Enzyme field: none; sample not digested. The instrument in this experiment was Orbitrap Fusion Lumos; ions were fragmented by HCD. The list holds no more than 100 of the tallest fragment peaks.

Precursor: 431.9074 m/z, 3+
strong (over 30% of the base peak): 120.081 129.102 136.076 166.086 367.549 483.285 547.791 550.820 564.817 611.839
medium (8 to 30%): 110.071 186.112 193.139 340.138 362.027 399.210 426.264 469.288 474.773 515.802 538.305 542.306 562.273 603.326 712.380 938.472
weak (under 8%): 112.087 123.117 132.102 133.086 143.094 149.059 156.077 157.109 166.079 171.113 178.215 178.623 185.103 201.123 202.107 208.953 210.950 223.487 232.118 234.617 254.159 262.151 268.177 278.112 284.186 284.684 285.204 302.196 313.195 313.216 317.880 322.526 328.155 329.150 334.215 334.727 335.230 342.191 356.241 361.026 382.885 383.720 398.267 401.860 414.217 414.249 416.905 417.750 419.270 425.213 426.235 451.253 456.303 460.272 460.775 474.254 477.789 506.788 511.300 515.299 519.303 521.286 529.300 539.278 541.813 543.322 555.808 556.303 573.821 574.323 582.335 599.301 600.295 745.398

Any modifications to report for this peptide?
No modification to report.

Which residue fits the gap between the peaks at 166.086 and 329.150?
Observed 163.064, residue mass 163.063, matched to tyrosine (Y).

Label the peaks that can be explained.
{"y1 +F": 166.086, "y2 +Y": 329.150, "y5 +LRN": 712.380, "y7 +PE": 938.472, "y8^2 +R": 547.791, "y9^2 +K": 611.839, "b3 +AKR": 356.241, "b3^2": 178.623, "b5 +PE": 582.335, "b7^2 +LR": 426.264, "b8^2 +N": 483.285, "b9^2 +Y": 564.817, "y8-NH3^2": 539.278, "y9-NH3^2": 603.326, "b7-NH3^2": 417.750, "b8-NH3^2": 474.773, "b9-H2O^2": 555.808, "b9-NH3^2": 556.303, "p-NH3^3": 426.235, "internal-RP": 254.159, "internal-NY": 278.112, "internal-KR": 285.204, "internal-KRPE": 511.300, "Imm-R-NH3": 112.087, "Imm-F": 120.081, "Imm-Y": 136.076}

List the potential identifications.
#1 AKRPELRNYF (prob. 0.99)

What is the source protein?
Long-chain-fatty-acid--CoA ligase 1 (ACSL1, P33121), residues 676 to 685.

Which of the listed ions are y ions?
y1, y2, y5, y7, y8 and y9.